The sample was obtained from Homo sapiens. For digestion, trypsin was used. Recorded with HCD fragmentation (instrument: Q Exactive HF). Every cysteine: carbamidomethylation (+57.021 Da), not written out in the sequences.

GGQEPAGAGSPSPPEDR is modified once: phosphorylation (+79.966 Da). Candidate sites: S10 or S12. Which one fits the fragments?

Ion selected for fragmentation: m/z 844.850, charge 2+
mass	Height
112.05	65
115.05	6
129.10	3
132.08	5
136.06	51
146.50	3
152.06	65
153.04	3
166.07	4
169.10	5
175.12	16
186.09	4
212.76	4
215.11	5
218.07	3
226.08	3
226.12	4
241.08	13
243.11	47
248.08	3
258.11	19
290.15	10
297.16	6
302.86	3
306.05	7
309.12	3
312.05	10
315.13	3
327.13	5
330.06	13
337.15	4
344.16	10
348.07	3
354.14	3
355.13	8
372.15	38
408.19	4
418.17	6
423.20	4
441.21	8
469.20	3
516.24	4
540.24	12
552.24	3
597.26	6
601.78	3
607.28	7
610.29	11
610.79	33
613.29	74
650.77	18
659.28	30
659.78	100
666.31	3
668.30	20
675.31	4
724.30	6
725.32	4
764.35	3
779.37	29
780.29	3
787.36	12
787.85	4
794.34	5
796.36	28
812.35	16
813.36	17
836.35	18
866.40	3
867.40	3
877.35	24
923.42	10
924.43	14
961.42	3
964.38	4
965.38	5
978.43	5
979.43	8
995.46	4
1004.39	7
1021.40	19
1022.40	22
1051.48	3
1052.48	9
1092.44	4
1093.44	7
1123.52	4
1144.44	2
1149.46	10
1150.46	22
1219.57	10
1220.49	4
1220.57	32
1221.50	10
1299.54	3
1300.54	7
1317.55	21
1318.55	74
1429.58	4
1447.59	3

It is S12, and not S10, that fits y6 at 780.29, b10 at 812.35 and y7 at 877.35. The site of modification is S12; the peptide is GGQEPAGAGSPS[Phospho]PPEDR.

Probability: 99%
Explained peaks: 175.12 (y1); 290.15 (y2); 516.24 (y4); 613.29 (y5); 780.29 (y6); 877.35 (y7); 964.38 (y8); 1021.40 (y9); 1092.44 (y10); 1149.46 (y11); 1220.49 (y12); 1317.55 (y13); 659.28 (y13^2); 115.05 (b2); 243.11 (b3); 372.15 (b4); 469.20 (b5); 540.24 (b6); 597.26 (b7); 668.30 (b8); 725.32 (b9); 812.35 (b10); 779.37 (y7-H3PO4); 866.40 (y8-H3PO4); 923.42 (y9-H3PO4); 1051.48 (y11-H3PO4); 1219.57 (y13-H3PO4); 1299.54 (y13-H2O); 610.29 (y13-H3PO4^2); 226.08 (b3-NH3); 354.14 (b4-H2O); 355.13 (b4-NH3); 794.34 (b10-H2O); 978.43 (b12-H3PO4); 215.11 (a3); 344.16 (a4); 441.21 (a5); 169.10 (PA internal); 186.09 (GQ internal); 226.12 (PAG internal); 258.11 (QE internal); 297.16 (PAGA internal); 315.13 (GQE internal); 813.36 (b10 M+1); 867.40 (y8-H3PO4 M+1); 1022.40 (y9 M+1)